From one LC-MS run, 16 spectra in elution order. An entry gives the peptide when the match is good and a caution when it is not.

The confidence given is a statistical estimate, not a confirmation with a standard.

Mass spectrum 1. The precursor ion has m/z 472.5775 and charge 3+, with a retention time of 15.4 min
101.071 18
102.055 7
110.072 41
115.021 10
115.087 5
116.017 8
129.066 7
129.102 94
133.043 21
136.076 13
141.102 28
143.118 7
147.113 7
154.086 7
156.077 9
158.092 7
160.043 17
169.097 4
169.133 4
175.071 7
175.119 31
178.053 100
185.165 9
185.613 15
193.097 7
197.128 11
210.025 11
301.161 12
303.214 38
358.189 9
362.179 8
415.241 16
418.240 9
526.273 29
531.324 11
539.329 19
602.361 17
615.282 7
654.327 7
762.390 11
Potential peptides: {"(cam)-RSPQQC(cam)AIDKR": 0.70, "something else": 0.30}
Measured neutral mass: 1414.711 Da
Assignments: 175.119 y(1) | 303.214 y(2) | 418.240 y(3) | 531.324 y(4) | 602.361 y(5) | 762.390 y(6) | 301.161 b(2) | 526.273 b(4) | 654.327 b(5) | 158.092 y(1)-NH3 | 101.071 imm Q | 133.043 imm C(cam)

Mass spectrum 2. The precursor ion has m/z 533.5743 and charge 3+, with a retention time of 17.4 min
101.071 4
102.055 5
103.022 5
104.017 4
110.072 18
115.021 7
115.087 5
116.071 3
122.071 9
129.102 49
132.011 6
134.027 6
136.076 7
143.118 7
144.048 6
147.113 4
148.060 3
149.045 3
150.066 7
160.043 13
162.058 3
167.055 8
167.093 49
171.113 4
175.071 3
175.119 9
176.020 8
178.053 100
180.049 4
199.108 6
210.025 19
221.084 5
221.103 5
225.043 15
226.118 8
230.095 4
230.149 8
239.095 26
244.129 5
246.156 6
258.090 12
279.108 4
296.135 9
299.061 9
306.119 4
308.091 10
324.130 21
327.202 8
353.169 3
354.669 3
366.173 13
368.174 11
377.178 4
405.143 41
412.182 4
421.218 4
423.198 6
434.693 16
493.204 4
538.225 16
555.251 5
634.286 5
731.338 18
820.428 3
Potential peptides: {"(cam)-HEVDKSDPTKPC(cam)E": 0.50, "H(cam)EVDKSDPTKPC(cam)E": 0.20, "something else": 0.30}
Same sequence; the site is what is uncertain.
Measured neutral mass: 1597.701 Da
Assignments, assuming the first: 148.060 y(1) | 308.091 y(2) | 405.143 y(3) | 634.286 y(5) | 731.338 y(6) | 366.173 y(6)^2 | 324.130 b(2) | 423.198 b(3) | 538.225 b(4) | 377.178 b(6)^2 | 434.693 b(7)^2 | 306.119 b(2)-H2O | 368.174 b(6)-H2O^2 | 167.093 a(1) | 296.135 a(2) | 327.202 PTK internal | 102.055 imm E | 110.072 imm H

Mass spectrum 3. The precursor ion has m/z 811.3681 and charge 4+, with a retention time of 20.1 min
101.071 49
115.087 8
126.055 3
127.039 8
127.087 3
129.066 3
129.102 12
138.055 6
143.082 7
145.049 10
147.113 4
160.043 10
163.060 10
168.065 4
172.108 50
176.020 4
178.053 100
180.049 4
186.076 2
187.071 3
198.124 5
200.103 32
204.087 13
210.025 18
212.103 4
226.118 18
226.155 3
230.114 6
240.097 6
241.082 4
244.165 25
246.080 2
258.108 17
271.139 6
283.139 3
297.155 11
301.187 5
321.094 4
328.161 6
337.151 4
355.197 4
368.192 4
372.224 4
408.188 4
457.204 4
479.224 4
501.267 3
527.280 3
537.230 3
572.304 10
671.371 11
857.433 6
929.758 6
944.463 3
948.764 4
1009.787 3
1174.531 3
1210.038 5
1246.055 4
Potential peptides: {"(cam)-AAQEPQAAASGDDKKEQEGESNSGEVAEQPK": 0.35, "something else": 0.65}
Measured neutral mass: 3241.443 Da
Assignments: 147.113 y(1) | 244.165 y(2) | 372.224 y(3) | 501.267 y(4) | 572.304 y(5) | 671.371 y(6) | 857.433 y(8) | 944.463 y(9) | 1174.531 y(22)^2 | 1210.038 y(23)^2 | 129.066 b(1) | 200.103 b(2) | 328.161 b(3) | 457.204 b(4) | 129.102 y(1)-H2O | 226.155 y(2)-H2O | 355.197 y(3)-NH3 | 537.230 b(5)-NH3 | 101.071 a(1) | 172.108 a(2) | 212.103 AAS-H2O internal | 230.114 AAS internal | 271.139 QAA internal | 297.155 PQA internal | 368.192 PQAA internal

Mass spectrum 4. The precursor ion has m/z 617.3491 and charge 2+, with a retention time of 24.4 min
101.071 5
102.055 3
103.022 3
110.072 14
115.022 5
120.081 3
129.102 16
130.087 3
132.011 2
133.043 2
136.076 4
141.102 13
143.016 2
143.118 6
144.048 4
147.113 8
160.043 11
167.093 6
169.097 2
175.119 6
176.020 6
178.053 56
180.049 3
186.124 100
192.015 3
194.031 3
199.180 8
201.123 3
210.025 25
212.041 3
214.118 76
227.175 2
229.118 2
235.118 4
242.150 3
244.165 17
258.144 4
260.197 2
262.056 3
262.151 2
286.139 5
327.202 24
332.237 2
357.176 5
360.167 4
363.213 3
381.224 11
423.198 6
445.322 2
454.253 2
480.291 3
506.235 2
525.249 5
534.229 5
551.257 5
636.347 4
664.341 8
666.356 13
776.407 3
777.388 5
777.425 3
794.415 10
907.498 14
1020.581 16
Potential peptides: {"(cam)-GVIIQGEVHPK": 0.65, "something else": 0.35}
Measured neutral mass: 1232.684 Da
Assignments: 147.113 y(1) | 244.165 y(2) | 381.224 y(3) | 480.291 y(4) | 666.356 y(6) | 794.415 y(7) | 907.498 y(8) | 454.253 y(8)^2 | 1020.581 y(9) | 214.118 b(2) | 327.202 b(3) | 129.102 y(1)-H2O | 130.087 y(1)-NH3 | 363.213 y(3)-H2O | 776.407 y(7)-H2O | 777.388 y(7)-NH3 | 186.124 a(2) | 199.180 II-CO internal | 201.123 EV-CO internal | 227.175 II internal | 229.118 EV internal | 235.118 HP internal | 242.150 IQ internal | 286.139 GEV internal | 423.198 GEVH internal | 101.071 imm Q | 102.055 imm E | 110.072 imm H

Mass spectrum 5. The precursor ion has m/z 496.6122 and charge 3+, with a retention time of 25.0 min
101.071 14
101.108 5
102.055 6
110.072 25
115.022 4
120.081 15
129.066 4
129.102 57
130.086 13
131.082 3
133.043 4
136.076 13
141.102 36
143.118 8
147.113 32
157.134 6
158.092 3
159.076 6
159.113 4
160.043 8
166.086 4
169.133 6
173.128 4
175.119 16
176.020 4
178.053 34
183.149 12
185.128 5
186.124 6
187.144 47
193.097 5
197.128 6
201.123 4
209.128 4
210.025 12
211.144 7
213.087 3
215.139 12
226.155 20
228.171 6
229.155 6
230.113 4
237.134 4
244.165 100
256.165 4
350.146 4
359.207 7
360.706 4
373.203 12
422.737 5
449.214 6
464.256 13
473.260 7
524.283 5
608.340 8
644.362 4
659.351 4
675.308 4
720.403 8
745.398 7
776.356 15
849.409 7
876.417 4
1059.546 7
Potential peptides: {"(cam)-KPLPDHVTIADPK": 0.30, "K(cam)PLPDHVTIADPK": 0.10, "KPLPD(cam)HVTIADPK": 0.10, "KPLPDH(cam)VTIADPK": 0.10, "something else": 0.40}
Same sequence; the site is what is uncertain.
Measured neutral mass: 1486.815 Da
Assignments, assuming the first: 147.113 y(1) | 244.165 y(2) | 644.362 y(6) | 186.124 b(1) | 608.340 b(5) | 745.398 b(6) | 373.203 b(6)^2 | 422.737 b(7)^2 | 473.260 b(8)^2 | 129.102 y(1)-H2O | 130.086 y(1)-NH3 | 226.155 y(2)-H2O | 464.256 b(8)-H2O^2 | 350.146 PDH internal | 449.214 PDHV internal | 659.351 PLPDHV internal | 101.108 imm K | 110.072 imm H

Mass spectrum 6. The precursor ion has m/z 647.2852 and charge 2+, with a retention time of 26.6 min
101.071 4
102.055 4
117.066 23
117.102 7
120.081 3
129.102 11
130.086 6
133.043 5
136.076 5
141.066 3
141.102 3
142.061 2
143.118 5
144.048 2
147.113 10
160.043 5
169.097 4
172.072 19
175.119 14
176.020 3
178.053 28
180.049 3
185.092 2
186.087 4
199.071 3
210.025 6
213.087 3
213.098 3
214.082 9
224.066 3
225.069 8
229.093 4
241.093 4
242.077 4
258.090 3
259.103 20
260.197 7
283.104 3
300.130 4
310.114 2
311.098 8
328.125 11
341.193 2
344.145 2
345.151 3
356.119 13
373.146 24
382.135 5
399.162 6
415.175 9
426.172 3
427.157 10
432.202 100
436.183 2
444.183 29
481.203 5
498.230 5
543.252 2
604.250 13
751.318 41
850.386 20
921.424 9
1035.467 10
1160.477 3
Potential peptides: {"(cam)-SNNAVFGDPC(cam)R": 0.70, "something else": 0.30}
Measured neutral mass: 1292.556 Da
Assignments: 175.119 y(1) | 432.202 y(3) | 604.250 y(5) | 751.318 y(6) | 850.386 y(7) | 921.424 y(8) | 1035.467 y(9) | 259.103 b(2) | 373.146 b(3) | 444.183 b(4) | 543.252 b(5) | 415.175 y(3)-NH3 | 241.093 b(2)-H2O | 242.077 b(2)-NH3 | 356.119 b(3)-NH3 | 426.172 b(4)-H2O | 427.157 b(4)-NH3 | 117.066 a(1) | 345.151 a(3) | 185.092 DP-CO internal | 186.087 NA internal | 213.087 DP internal | 229.093 NN internal | 258.090 PC(cam) internal | 300.130 NNA internal | 120.081 imm F | 133.043 imm C(cam)

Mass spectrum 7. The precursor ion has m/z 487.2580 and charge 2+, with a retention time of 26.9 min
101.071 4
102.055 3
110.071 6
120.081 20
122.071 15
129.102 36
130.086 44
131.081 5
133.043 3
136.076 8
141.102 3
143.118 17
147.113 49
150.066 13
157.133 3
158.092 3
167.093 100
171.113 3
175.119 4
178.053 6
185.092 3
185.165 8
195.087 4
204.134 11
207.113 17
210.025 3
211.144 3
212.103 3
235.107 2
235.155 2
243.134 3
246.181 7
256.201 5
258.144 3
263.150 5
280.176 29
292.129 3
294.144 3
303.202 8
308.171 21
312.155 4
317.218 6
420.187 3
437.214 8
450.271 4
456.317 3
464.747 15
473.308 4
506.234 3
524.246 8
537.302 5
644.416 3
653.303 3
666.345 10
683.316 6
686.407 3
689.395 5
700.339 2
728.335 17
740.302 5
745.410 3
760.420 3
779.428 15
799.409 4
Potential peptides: {"(cam)-HLESFGVK": 0.80, "H(cam)LESFGVK": 0.10}
Same sequence; the site is what is uncertain.
Measured neutral mass: 972.501 Da
Assignments, assuming the first: 147.113 y(1) | 246.181 y(2) | 303.202 y(3) | 450.271 y(4) | 537.302 y(5) | 666.345 y(6) | 779.428 y(7) | 195.087 b(1) | 308.171 b(2) | 437.214 b(3) | 524.246 b(4) | 728.335 b(6) | 129.102 y(1)-H2O | 130.086 y(1)-NH3 | 506.234 b(4)-H2O | 653.303 b(5)-H2O | 167.093 a(1) | 280.176 a(2) | 700.339 a(6) | 207.113 SF-CO internal | 235.107 SF internal | 243.134 LE internal | 292.129 SFG internal | 102.055 imm E | 110.071 imm H | 120.081 imm F

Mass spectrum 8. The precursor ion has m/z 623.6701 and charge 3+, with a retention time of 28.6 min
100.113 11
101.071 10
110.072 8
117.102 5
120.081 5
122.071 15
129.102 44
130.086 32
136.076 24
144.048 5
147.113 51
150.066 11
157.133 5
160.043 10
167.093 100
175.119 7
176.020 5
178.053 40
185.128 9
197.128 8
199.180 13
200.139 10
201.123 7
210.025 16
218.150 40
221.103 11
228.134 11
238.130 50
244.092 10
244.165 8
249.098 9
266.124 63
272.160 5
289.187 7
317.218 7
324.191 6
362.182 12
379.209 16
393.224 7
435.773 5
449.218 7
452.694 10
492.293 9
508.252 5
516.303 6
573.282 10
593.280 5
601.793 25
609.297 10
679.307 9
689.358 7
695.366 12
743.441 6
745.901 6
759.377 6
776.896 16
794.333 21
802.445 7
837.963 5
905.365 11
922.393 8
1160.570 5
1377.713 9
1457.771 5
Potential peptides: {"(cam)-HALISGSDQGRPLYVAK": 0.45, "H(cam)ALISGSDQGRPLYVAK": 0.45}
Same sequence; the site is what is uncertain.
Measured neutral mass: 1867.988 Da
Assignments, assuming the first: 147.113 y(1) | 218.150 y(2) | 317.218 y(3) | 516.303 y(9)^2 | 1377.713 y(13) | 689.358 y(13)^2 | 745.901 y(14)^2 | 802.445 y(15)^2 | 837.963 y(16)^2 | 266.124 b(2) | 379.209 b(3) | 492.293 b(4) | 695.366 b(13)^2 | 776.896 b(14)^2 | 129.102 y(1)-H2O | 130.086 y(1)-NH3 | 200.139 y(2)-H2O | 201.123 y(2)-NH3 | 167.093 a(1) | 238.130 a(2) | 157.133 AL-CO internal | 185.128 AL internal | 244.092 DQ internal | 101.071 imm Q | 110.072 imm H | 136.076 imm Y

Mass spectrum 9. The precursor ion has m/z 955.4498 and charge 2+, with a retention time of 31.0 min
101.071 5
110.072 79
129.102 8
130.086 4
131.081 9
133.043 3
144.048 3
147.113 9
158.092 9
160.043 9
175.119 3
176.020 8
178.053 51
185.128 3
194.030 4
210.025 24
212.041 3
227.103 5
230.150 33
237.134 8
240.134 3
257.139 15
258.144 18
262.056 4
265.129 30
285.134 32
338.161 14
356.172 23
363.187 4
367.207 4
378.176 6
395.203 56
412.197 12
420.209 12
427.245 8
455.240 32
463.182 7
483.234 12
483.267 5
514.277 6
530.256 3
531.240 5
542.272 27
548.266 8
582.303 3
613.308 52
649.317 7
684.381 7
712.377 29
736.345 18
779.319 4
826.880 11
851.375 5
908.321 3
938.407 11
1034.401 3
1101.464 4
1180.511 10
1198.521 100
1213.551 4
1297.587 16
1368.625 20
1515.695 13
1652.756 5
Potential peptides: {"(cam)-TVHFAVPYSDSTQGSEK": 0.75, "something else": 0.25}
Measured neutral mass: 1908.885 Da
Assignments: 147.113 y(1) | 363.187 y(3) | 420.209 y(4) | 548.266 y(5) | 649.317 y(6) | 736.345 y(7) | 851.375 y(8) | 938.407 y(9) | 1101.464 y(10) | 1198.521 y(11) | 1297.587 y(12) | 1368.625 y(13) | 1515.695 y(14) | 1652.756 y(15) | 826.880 y(15)^2 | 258.144 b(2) | 395.203 b(3) | 542.272 b(4) | 613.308 b(5) | 712.377 b(6) | 129.102 y(1)-H2O | 130.086 y(1)-NH3 | 530.256 y(5)-H2O | 531.240 y(5)-NH3 | 1180.511 y(11)-H2O | 240.134 b(2)-H2O | 131.081 a(1) | 230.150 a(2) | 367.207 a(3) | 514.277 a(4) | 684.381 a(6) | 237.134 VH internal | 257.139 HF-CO internal | 285.134 HF internal | 356.172 HFA internal | 455.240 VHFA internal | 463.182 PYSD internal | 101.071 imm Q | 110.072 imm H

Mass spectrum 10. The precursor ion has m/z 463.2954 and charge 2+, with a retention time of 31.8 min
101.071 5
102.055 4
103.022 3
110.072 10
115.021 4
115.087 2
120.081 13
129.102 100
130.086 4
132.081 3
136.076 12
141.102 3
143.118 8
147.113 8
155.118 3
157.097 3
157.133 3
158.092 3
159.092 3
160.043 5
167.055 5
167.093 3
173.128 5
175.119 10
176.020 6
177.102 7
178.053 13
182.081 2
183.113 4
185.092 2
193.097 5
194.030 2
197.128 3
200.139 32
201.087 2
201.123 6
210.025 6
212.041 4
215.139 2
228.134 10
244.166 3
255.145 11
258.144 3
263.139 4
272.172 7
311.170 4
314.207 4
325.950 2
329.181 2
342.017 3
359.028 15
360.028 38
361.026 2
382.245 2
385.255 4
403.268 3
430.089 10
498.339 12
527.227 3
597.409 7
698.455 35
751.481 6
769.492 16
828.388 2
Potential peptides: {"(cam)-AVSILPLR": 0.40, "(cam)-AVSILLPR": 0.05, "something else": 0.55}
The peaks leave doubt about the order of one residue pair.
Measured neutral mass: 924.576 Da
Assignments, assuming the first: 175.119 y(1) | 385.255 y(3) | 498.339 y(4) | 698.455 y(6) | 228.134 b(2) | 158.092 y(1)-NH3 | 101.071 a(1) | 200.139 a(2) | 314.207 SIL internal

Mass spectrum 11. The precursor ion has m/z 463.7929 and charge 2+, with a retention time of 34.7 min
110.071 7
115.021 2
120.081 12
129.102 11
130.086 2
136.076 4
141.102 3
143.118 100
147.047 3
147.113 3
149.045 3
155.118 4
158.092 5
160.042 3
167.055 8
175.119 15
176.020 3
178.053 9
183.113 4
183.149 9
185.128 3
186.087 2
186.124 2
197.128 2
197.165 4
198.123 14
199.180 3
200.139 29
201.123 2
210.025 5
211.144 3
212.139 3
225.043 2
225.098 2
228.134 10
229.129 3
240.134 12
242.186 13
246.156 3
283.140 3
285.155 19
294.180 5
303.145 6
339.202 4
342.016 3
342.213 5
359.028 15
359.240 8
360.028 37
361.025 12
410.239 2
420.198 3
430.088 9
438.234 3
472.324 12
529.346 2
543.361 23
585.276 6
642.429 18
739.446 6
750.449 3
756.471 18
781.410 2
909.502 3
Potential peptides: {"(cam)-LNVAILAR": 0.90}
Error: +0.4 ppm
Measured neutral mass: 925.571 Da
Stretches of unproven order: none
Assignments: 175.119 y(1) | 246.156 y(2) | 359.240 y(3) | 472.324 y(4) | 543.361 y(5) | 642.429 y(6) | 756.471 y(7) | 285.155 b(2) | 158.092 y(1)-NH3 | 229.129 y(2)-NH3 | 342.213 y(3)-NH3 | 739.446 y(7)-NH3 | 438.234 b(4)-NH3 | 143.118 a(1) | 185.128 AI internal

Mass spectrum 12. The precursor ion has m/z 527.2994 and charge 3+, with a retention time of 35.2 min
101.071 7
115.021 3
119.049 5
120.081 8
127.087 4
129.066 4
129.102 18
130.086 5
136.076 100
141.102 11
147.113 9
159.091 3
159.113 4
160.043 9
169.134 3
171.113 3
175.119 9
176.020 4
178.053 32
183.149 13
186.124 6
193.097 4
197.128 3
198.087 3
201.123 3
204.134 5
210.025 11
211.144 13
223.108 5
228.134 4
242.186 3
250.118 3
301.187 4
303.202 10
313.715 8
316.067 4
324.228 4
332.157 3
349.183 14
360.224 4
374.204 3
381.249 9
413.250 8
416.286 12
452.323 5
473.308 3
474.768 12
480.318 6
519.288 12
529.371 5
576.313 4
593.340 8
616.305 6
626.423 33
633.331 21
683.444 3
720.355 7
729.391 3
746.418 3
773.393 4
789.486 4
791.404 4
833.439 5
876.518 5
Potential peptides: {"(cam)-KLNYQSYPLLGVK": 0.55, "K(cam)LNYQSYPLLGVK": 0.10, "something else": 0.35}
Same sequence; the site is what is uncertain.
Measured neutral mass: 1578.876 Da
Assignments, assuming the first: 147.113 y(1) | 303.202 y(3) | 416.286 y(4) | 529.371 y(5) | 626.423 y(6) | 313.715 y(6)^2 | 789.486 y(7) | 876.518 y(8) | 186.124 b(1) | 413.250 b(3) | 576.313 b(4) | 791.404 b(6) | 129.102 y(1)-H2O | 130.086 y(1)-NH3 | 141.102 b(2)-H2O^2 | 773.393 b(6)-H2O | 171.113 LG internal | 183.149 PL-CO internal | 211.144 PL internal | 228.134 LN internal | 324.228 PLL internal | 374.204 YPL internal | 381.249 PLLG internal | 480.318 PLLGV internal | 101.071 imm Q | 136.076 imm Y

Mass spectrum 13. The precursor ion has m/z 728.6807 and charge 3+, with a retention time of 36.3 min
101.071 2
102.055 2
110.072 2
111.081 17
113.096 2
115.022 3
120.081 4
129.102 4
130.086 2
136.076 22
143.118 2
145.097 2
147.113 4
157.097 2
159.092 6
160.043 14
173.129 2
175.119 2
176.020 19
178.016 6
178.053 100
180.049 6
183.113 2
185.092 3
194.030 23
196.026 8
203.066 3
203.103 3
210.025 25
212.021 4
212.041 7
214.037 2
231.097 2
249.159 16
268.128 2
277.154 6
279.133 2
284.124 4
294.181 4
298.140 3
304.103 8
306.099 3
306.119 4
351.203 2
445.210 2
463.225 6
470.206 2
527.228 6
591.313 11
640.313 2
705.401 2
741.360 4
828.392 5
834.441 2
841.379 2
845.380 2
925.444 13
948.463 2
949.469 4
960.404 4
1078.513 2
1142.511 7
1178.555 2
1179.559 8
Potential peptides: {"N(deam)SVYATHADISVPSTLGC(cam)YK": 0.98}
Error: -0.1 ppm
Measured neutral mass: 2183.020 Da
Stretches of unproven order: N1-S2, V3-A8, I10-V12, C18-Y19
Assignments: 147.113 y(1) | 470.206 y(3) | 527.228 y(4) | 640.313 y(5) | 741.360 y(6) | 828.392 y(7) | 925.444 y(8) | 463.225 y(8)^2 | 203.066 b(2) | 845.380 b(8) | 960.404 b(9) | 129.102 y(1)-H2O | 130.086 y(1)-NH3 | 284.124 b(3)-H2O | 1142.511 b(11)-H2O | 110.072 imm H | 136.076 imm Y

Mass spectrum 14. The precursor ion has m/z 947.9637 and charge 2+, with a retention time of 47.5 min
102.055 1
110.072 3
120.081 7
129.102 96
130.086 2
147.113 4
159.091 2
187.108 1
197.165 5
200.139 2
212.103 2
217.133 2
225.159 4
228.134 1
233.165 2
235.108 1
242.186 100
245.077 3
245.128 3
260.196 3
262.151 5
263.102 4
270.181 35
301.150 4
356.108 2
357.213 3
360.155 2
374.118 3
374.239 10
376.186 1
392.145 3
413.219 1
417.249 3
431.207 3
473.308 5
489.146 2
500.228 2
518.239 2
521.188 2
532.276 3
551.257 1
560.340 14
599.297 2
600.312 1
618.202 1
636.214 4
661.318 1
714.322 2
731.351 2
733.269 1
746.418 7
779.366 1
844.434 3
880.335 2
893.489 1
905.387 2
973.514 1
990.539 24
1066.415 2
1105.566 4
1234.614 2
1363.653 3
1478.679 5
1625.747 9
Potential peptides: {"(cam)-VLFDEEDPFWSVNIK": 0.70, "something else": 0.30}
Measured neutral mass: 1893.913 Da
Assignments: 147.113 y(1) | 260.196 y(2) | 374.239 y(3) | 473.308 y(4) | 560.340 y(5) | 746.418 y(6) | 893.489 y(7) | 990.539 y(8) | 1105.566 y(9) | 1234.614 y(10) | 1363.653 y(11) | 1478.679 y(12) | 1625.747 y(13) | 270.181 b(2) | 417.249 b(3) | 532.276 b(4) | 661.318 b(5) | 905.387 b(7) | 130.086 y(1)-NH3 | 357.213 y(3)-NH3 | 973.514 y(8)-NH3 | 129.102 a(1) | 242.186 a(2) | 187.108 SV internal | 200.139 NI-CO internal | 217.133 PF-CO internal | 228.134 NI internal | 235.108 FD-CO internal | 245.077 DE internal | 245.128 PF internal | 263.102 FD internal | 301.150 SVN internal | 356.108 DEE-H2O internal | 360.155 DPF internal | 374.118 DEE internal | 376.186 LFD internal | 392.145 FDE internal | 431.207 PFW internal | 489.146 DEED internal | 518.239 PFWS internal | 521.188 FDEE internal | 731.351 PFWSVN internal | 102.055 imm E | 120.081 imm F | 159.091 imm W

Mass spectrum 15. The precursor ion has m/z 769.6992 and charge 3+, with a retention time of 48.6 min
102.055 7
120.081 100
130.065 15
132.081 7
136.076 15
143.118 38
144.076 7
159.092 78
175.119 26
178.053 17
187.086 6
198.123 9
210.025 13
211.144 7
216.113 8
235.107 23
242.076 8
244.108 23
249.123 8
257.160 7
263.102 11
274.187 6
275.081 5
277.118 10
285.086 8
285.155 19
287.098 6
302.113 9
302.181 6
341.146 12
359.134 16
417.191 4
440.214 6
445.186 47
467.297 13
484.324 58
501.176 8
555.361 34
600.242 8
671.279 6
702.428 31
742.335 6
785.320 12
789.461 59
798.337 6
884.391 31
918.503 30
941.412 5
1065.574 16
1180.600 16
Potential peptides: {"(cam)-INC(cam)PENVGWDFESFAPLVR": 0.75, "something else": 0.25}
Measured neutral mass: 2306.076 Da
Assignments: 175.119 y(1) | 274.187 y(2) | 484.324 y(4) | 555.361 y(5) | 702.428 y(6) | 789.461 y(7) | 918.503 y(8) | 1065.574 y(9) | 1180.600 y(10) | 285.155 b(2) | 445.186 b(3) | 671.279 b(5) | 785.320 b(6) | 884.391 b(7) | 941.412 b(8) | 467.297 y(4)-NH3 | 143.118 a(1) | 257.160 a(2) | 417.191 a(3) | 211.144 PL internal | 216.113 GW-CO internal | 235.107 SF internal | 244.108 GW internal | 249.123 FE-CO internal | 263.102 DF internal | 275.081 NC(cam) internal | 277.118 FE internal | 302.113 WD internal | 341.146 PEN internal | 359.134 GWD internal | 440.214 PENV internal | 501.176 NC(cam)PE internal | 102.055 imm E | 120.081 imm F | 159.092 imm W

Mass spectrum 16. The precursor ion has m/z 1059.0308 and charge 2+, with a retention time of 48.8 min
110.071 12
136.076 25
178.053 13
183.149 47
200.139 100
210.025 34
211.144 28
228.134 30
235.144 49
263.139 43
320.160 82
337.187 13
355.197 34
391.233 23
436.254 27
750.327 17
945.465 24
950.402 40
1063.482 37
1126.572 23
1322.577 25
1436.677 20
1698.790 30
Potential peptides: {"NIPLGSVLC(cam)VLAENESDASK via the M+1 peak": 0.90}
Measured neutral mass: 2116.047 Da (M+1 peak)
Stretches of unproven order: N1-I2, P3-L8, C9-V10, A12-E13, N14-K20
Assignments: 750.327 y(7) | 950.402 y(9) | 1063.482 y(10) | 1322.577 y(12) | 228.134 b(2) | 200.139 a(2) | 355.197 PLGS internal

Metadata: Species: Macrostomum lignano. The sample: strain: DV1; material: adhesive footprints. Protein digestion was performed with trypsin. Precursors were fragmented using HCD; instrument: Q Exactive.